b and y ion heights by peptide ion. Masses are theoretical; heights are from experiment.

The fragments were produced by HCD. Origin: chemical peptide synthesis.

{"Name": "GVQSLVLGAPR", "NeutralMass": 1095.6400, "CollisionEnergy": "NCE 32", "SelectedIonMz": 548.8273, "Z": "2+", "Mz": [940.56, 922.54, 812.50, 754.45, 725.47, 697.42, 612.38, 584.34, 513.31, 485.27, 470.78, 400.23, 372.19, 343.21, 306.70, 285.16, 272.17, 257.16, 175.12, 157.10], "height": [162, 27, 628, 4, 274, 10, 999, 49, 747, 55, 15, 769, 92, 110, 6, 146, 169, 20, 44, 174], "ann": ["y9", "b10", "y8", "b8", "y7", "b7", "y6", "b6", "y5", "b5", "y9^2", "y4", "b4", "y3", "y6^2", "b3", "y2", "y5^2", "y1", "b2"]}

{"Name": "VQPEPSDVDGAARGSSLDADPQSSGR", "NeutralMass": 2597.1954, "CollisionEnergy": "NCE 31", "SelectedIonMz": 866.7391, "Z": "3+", "Mz": [1631.77, 1276.58, 1186.04, 1137.52, 1132.52, 1072.99, 1045.49, 1024.47, 1024.46, 980.95, 932.41, 926.94, 923.44, 873.90, 817.38, 816.39, 787.88, 752.36, 746.34, 631.32, 534.26, 454.23, 406.20, 373.68, 325.19, 319.17, 316.16, 232.14, 228.13, 175.12], "height": [6, 12, 676, 33, 5, 637, 4, 65, 65, 49, 25, 4, 129, 107, 199, 330, 12, 10, 20, 999, 6, 20, 12, 6, 7, 7, 36, 9, 585, 14], "ann": ["y17", "y13", "y24^2", "y23^2", "y11", "y22^2", "y10", "y21^2", "b10", "y20^2", "y9", "b19^2", "y19^2", "y18^2", "y8", "y17^2", "y16^2", "y15^2", "y7", "y6", "y5", "b4", "y4", "y7^2", "b3", "y3", "y6^2", "y2", "b2", "y1"]}

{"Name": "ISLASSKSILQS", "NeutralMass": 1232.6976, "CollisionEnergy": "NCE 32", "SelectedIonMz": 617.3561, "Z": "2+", "Mz": [1120.62, 1033.59, 1000.60, 920.50, 887.52, 849.47, 774.44, 762.44, 687.40, 675.40, 547.31, 385.24, 347.19, 314.21, 234.11, 201.12, 106.05], "height": [278, 240, 351, 684, 415, 665, 319, 278, 543, 130, 28, 123, 87, 276, 437, 999, 116], "ann": ["y11", "y10", "b10", "y9", "b9", "y8", "b8", "y7", "b7", "y6", "y5", "b4", "y3", "b3", "y2", "b2", "y1"]}

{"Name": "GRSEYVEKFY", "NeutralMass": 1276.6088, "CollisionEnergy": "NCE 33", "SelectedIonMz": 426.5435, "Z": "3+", "Mz": [692.34, 685.36, 593.27, 586.29, 548.77, 457.24, 430.20, 329.15, 301.16, 214.13, 182.08], "height": [30, 44, 613, 216, 36, 112, 999, 346, 89, 59, 215], "ann": ["b6", "y5", "b5", "y4", "b9^2", "y3", "b4", "y2", "b3", "b2", "y1"]}

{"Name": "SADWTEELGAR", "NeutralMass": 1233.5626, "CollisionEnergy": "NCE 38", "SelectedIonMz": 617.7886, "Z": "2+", "Mz": [1147.54, 1076.50, 961.47, 775.39, 674.35, 561.23, 545.30, 460.18, 416.26, 303.18, 274.10, 246.16, 175.12, 159.08], "height": [4, 215, 299, 999, 498, 14, 326, 27, 324, 213, 253, 40, 191, 381], "ann": ["y10", "y9", "y8", "y7", "y6", "b5", "y5", "b4", "y4", "y3", "b3", "y2", "y1", "b2"]}

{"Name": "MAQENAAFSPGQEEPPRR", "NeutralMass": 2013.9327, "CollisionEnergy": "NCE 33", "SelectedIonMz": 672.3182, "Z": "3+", "Mz": [942.45, 920.92, 906.93, 842.91, 778.38, 721.36, 685.84, 650.33, 576.79, 533.28, 525.33, 331.14, 263.17, 203.08, 175.12], "height": [379, 184, 378, 943, 966, 640, 999, 870, 411, 311, 504, 193, 153, 189, 386], "ann": ["y17^2", "b17^2", "y16^2", "y15^2", "y14^2", "y13^2", "y12^2", "y11^2", "y10^2", "y9^2", "y4", "b3", "y4^2", "b2", "y1"]}

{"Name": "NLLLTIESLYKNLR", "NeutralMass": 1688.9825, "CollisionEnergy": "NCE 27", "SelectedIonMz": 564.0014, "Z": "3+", "Mz": [1349.78, 1288.75, 1236.69, 1135.65, 1022.56, 893.52, 806.49, 788.48, 731.94, 693.40, 675.39, 618.85, 568.33, 555.35, 530.34, 511.79, 454.30, 447.26, 403.75, 402.25, 347.21, 341.22, 288.20, 228.13, 175.12], "height": [1, 2, 22, 20, 59, 56, 20, 26, 999, 51, 735, 417, 106, 2, 26, 48, 12, 23, 2, 20, 5, 172, 5, 234, 10], "ann": ["y11", "b11", "y10", "y9", "y8", "y7", "y6", "y13^2", "y12^2", "y5", "y11^2", "y10^2", "y9^2", "b5", "y4", "y8^2", "b4", "y7^2", "y6^2", "y3", "y5^2", "b3", "y2", "b2", "y1"]}

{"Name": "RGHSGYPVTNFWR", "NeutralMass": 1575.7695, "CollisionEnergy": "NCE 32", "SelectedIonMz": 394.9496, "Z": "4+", "Mz": [723.36, 658.31, 622.31, 508.27, 495.24, 378.18, 361.20, 351.19, 329.66, 254.64, 248.12, 219.61, 175.12], "height": [222, 821, 346, 327, 262, 254, 286, 156, 999, 46, 180, 61, 438], "ann": ["y5", "b6", "y4", "y3", "b5", "b7^2", "y2", "b3", "b6^2", "y3^2", "b5^2", "b4^2", "y1"]}

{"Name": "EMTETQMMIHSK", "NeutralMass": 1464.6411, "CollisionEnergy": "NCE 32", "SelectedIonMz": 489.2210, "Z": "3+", "Mz": [975.48, 874.43, 746.37, 615.33, 603.29, 592.23, 552.76, 488.24, 484.29, 437.72, 373.69, 371.20, 362.14, 308.17, 261.09, 242.65, 234.14, 147.11], "height": [335, 164, 999, 798, 146, 22, 58, 306, 659, 81, 73, 923, 32, 100, 109, 26, 579, 427], "ann": ["y8", "y7", "y6", "y5", "y10^2", "b5", "y9^2", "y8^2", "y4", "y7^2", "y6^2", "y3", "b3", "y5^2", "b2", "y4^2", "y2", "y1"]}

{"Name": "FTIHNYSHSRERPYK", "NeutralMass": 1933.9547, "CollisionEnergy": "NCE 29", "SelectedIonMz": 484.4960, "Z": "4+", "Mz": [787.38, 718.86, 661.83, 613.31, 596.64, 580.30, 562.95, 536.79, 525.26, 510.25, 479.57, 441.56, 307.16, 249.12, 147.11], "height": [320, 468, 142, 15, 737, 149, 503, 55, 999, 15, 50, 14, 14, 90, 108], "ann": ["y12^2", "y11^2", "y10^2", "b5", "y14^3", "y9^2", "y13^3", "y8^2", "y12^3", "b12^3", "y11^3", "y10^3", "b5^2", "b2", "y1"]}

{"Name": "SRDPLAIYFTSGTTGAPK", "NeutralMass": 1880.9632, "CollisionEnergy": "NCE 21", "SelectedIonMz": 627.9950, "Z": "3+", "Mz": [1129.55, 1063.56, 966.49, 916.49, 819.91, 819.42, 753.43, 718.37, 705.36, 640.34, 631.34, 621.82, 582.81, 574.32, 569.30, 565.28, 532.28, 483.75, 473.27, 458.75, 410.21, 377.22, 372.22, 320.67, 315.20, 244.17, 147.11], "height": [161, 101, 498, 595, 158, 999, 867, 793, 80, 422, 708, 36, 398, 221, 87, 165, 333, 231, 77, 529, 137, 244, 55, 46, 104, 488, 67], "ann": ["y11", "b9", "y10", "b8", "b16^2", "y9", "b7", "y8", "b13^2", "b6", "y7", "y12^2", "b10^2", "y6", "b5", "y11^2", "b9^2", "y10^2", "y5", "b8^2", "y9^2", "b7^2", "y4", "b6^2", "y3", "y2", "y1"]}

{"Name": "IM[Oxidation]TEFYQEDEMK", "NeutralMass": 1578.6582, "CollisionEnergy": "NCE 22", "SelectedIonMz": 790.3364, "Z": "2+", "Mz": [1466.58, 1319.55, 1218.50, 1089.46, 942.39, 801.35, 779.32, 733.79, 660.28, 651.27, 638.29, 522.22, 491.22, 407.20, 362.17, 278.15, 261.13, 147.11], "height": [28, 999, 171, 338, 306, 29, 158, 225, 31, 126, 29, 62, 115, 22, 128, 59, 458, 76], "ann": ["y11", "y10", "y9", "y8", "y7", "b6", "y6", "y11^2", "y10^2", "y5", "b5", "y4", "b4", "y3", "b3", "y2", "b2", "y1"]}

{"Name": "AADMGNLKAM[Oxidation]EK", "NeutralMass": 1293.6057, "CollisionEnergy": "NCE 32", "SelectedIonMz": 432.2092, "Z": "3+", "Mz": [1037.51, 906.47, 849.45, 801.39, 735.41, 622.32, 612.29, 576.77, 519.26, 494.23, 453.74, 436.72, 425.23, 423.19, 368.21, 311.67, 276.16, 258.11, 212.10, 147.11, 143.08], "height": [46, 558, 124, 28, 325, 657, 350, 840, 999, 711, 823, 22, 130, 222, 83, 29, 174, 249, 18, 348, 999], "ann": ["y9", "y8", "y7", "b8", "y6", "y5", "y11^2", "y10^2", "y9^2", "y4", "y8^2", "b9^2", "y7^2", "y3", "y6^2", "y5^2", "y2", "b3", "y3^2", "y1", "b2"]}

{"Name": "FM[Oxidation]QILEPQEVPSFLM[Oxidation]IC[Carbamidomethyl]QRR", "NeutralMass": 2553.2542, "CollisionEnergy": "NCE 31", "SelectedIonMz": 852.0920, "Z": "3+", "Mz": [1323.67, 1130.58, 1066.55, 1010.01, 992.51, 953.47, 888.95, 840.42, 778.38, 776.39, 711.87, 662.34, 649.34, 619.31, 536.25, 459.28, 423.17, 295.11, 175.12], "height": [15, 151, 132, 494, 12, 309, 999, 24, 47, 26, 70, 72, 40, 7, 200, 7, 427, 360, 54], "ann": ["y10", "y18^2", "y17^2", "y16^2", "y7", "y15^2", "y14^2", "y13^2", "b6", "y12^2", "y11^2", "y10^2", "b5", "y4", "b4", "y3", "b3", "b2", "y1"]}